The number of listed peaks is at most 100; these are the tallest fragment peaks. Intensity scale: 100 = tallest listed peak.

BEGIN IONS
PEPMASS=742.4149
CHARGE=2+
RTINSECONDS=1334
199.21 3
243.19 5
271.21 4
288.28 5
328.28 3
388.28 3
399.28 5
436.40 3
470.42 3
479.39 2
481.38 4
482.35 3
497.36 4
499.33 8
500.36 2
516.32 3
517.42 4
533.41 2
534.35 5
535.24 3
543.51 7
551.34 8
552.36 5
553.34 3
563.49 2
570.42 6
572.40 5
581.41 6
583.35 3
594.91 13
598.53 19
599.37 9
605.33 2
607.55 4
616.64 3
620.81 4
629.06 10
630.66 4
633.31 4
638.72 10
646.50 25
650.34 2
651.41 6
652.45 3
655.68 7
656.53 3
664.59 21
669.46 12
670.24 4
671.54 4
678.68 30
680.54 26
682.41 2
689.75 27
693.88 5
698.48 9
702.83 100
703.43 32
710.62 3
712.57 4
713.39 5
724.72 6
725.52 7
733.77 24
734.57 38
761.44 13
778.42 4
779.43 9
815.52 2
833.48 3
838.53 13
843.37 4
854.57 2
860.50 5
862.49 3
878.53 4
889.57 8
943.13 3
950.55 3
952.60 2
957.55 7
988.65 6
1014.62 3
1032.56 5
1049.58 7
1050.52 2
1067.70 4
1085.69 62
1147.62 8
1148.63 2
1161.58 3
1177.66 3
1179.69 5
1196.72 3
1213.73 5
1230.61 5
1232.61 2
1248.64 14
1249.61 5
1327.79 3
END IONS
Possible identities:
* GVNQPVKDLRTEK (0.99)
Elemental formula: C63H110N20O21
Error: -0.1 ppm
Share of listed intensity explained: 28%
Backbone bonds with an ion: 9 of 12
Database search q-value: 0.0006
Order not fixed by the main ion series: G1-V2, R10-E12
What each peak is: 243.19 -> a3+; 271.21 -> b3+; 399.28 -> b4+; 516.32 -> y4-NH3+; 533.41 -> y4+; 598.53 -> y10-H2O++; 646.50 -> y5+; 664.59 -> y11++; 669.46 -> b12++; 733.77 -> precursor-H2O++; 761.44 -> y6+; 838.53 -> b8+; 889.57 -> y7+; 988.65 -> y8+; 1067.70 -> y9-H2O+; 1085.69 -> y9+; 1196.72 -> y10-NH3+; 1213.73 -> y10+; 1327.79 -> y11+

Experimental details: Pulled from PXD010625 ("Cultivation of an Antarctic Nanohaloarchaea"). Recorded for this sample: run type: fraction series; organism: Candidatus Nanohaloarchaeum antarcticus with Halorubrum lacusprofundi (enrichment co-culture); material: cells (whole cell protein extract); extract: SDS-PAGE gel slice, in-gel trypsin digest; fraction: gel slice 52-95 kDa. Enzyme: trypsin. The instrument used was Orbitrap Fusion Lumos. The fragment scans are low resolution (about ±0.5 m/z).